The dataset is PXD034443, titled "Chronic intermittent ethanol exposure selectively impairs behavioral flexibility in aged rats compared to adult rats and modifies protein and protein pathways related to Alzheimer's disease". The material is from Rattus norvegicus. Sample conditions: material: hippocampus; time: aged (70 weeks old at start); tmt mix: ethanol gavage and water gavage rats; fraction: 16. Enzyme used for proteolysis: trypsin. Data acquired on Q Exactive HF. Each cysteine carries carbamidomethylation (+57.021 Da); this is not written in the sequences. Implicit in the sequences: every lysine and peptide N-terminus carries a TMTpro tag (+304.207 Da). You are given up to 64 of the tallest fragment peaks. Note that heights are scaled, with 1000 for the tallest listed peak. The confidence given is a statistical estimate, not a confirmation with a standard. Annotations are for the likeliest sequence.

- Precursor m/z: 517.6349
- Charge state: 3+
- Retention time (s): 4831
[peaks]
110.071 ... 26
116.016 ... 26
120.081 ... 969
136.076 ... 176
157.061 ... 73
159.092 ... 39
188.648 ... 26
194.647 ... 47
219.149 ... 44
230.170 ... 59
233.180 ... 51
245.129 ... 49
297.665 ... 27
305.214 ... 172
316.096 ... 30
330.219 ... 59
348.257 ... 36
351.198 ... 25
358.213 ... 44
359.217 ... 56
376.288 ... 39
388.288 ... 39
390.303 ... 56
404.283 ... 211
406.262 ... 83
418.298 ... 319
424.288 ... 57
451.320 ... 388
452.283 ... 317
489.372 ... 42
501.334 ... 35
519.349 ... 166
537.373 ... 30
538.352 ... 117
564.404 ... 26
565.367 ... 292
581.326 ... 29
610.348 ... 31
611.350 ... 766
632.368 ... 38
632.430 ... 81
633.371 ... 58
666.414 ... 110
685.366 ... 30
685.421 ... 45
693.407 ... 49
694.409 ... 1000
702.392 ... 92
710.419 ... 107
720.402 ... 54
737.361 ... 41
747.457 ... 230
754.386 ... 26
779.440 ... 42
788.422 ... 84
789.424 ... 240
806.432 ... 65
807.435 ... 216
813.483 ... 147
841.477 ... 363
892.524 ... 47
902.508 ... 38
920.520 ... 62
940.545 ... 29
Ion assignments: 451.320: y1 +K, 611.350: y2 +C, 710.419: y3 +V, 452.283: b1 +F, 565.367: b2 +I, 694.409: b3 +E, 841.477: b4 +F, 940.545: b5 +V, 297.665: y2-17(2+), 424.288: a1, 537.373: a2, 666.414: a3, 813.483: a4, 120.081: Imm-F, 305.214: tag ion
Assignment: FIEFVCK [high]
Precursor error: +0.3 ppm | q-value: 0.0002 | Stretches of unproven order: none